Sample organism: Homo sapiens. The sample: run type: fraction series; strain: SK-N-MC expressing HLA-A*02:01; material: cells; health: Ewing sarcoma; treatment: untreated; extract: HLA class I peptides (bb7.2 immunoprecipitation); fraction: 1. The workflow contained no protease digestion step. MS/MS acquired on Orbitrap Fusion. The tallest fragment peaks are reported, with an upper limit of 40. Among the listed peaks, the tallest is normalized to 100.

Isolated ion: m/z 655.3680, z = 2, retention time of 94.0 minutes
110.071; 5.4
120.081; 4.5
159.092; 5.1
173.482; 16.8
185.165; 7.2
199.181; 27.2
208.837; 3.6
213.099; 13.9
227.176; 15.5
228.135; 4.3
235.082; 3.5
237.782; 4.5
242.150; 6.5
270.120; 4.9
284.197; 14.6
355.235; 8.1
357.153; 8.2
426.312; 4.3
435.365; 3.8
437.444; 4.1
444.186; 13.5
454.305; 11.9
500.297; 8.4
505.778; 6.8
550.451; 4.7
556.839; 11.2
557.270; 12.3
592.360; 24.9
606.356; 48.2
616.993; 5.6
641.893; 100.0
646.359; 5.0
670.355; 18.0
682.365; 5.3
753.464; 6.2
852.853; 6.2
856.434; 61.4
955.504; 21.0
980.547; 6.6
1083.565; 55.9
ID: LLGAVWLLSSGHG
How sure: near certain, 99%
Molecular formula: C61H96N16O16
Calculated monoisotopic mass: 1308.7190 Da
Precursor mass error: +1.9 ppm
Share of listed intensity explained: 54%
Bonds covered: 10 of 12
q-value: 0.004
Organism: Homo sapiens
Measured neutral mass: 1308.721 Da
Order taken from the database: H12-G13
Assigned peaks:
* 110.071 = Imm-H
* 159.092 = Imm-W
* 199.181 = a2
* 213.099 = y2
* 227.176 = b2
* 228.135 = int(GAV)
* 242.150 = int(LGA)
* 270.120 = y3
* 284.197 = b3
* 355.235 = b4
* 357.153 = y4
* 426.312 = a5
* 444.186 = y5
* 454.305 = b5
* 557.270 = y6
* 646.359 = prec-H2O(2+)
* 670.355 = y7
* 753.464 = b7
* 856.434 = y8
* 955.504 = y9
* 1083.565 = y11